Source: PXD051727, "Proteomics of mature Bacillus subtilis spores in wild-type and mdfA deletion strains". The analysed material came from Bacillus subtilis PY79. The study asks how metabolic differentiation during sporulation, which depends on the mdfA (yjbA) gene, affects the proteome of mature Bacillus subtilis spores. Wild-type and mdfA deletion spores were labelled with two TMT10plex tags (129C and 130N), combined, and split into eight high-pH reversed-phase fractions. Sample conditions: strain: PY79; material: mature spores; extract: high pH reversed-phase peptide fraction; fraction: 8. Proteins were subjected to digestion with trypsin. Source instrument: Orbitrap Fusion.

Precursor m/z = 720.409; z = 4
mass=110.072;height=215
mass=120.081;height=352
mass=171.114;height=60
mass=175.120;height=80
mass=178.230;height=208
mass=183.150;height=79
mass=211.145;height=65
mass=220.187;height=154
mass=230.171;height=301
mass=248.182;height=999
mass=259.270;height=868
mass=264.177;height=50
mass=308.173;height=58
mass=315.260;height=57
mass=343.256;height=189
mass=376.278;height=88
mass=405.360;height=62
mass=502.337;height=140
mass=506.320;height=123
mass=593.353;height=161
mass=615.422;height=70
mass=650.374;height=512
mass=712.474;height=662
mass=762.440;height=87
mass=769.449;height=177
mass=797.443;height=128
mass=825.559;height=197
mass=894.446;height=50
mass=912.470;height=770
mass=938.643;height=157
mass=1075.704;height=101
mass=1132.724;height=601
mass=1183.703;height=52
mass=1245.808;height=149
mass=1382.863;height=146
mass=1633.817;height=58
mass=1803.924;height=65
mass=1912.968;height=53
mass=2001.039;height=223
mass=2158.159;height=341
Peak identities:
y1	175.120
y4	502.337
y5	615.422
y6	712.474
y7	825.559
y8	938.643
y9	1075.704
y10	1132.724
y11	1245.808
y12	1382.863
b1	343.256
b2	506.320
b3	593.353
b4	650.374
b5	797.443
b6	912.470
b13	1633.817
b15	1803.924
a1	315.260
a5	769.449
int(IG)	171.114
int(LP-CO)	183.150
int(LP)	211.145
int(HIG)	308.173
imm. H	110.072
imm. F	120.081
cleaved tag	230.171
Leading candidate: [+229.1629]-LYSGFDPTADSLHIGHLLPILTLR
P(correct): 0.99
Also possible: none in contention
PTMs: a TMT 6/10/11-plex tag on the N-terminus
Chemical formula: C131[13C]4H213N32[15N]O36
Share of listed intensity explained: 64%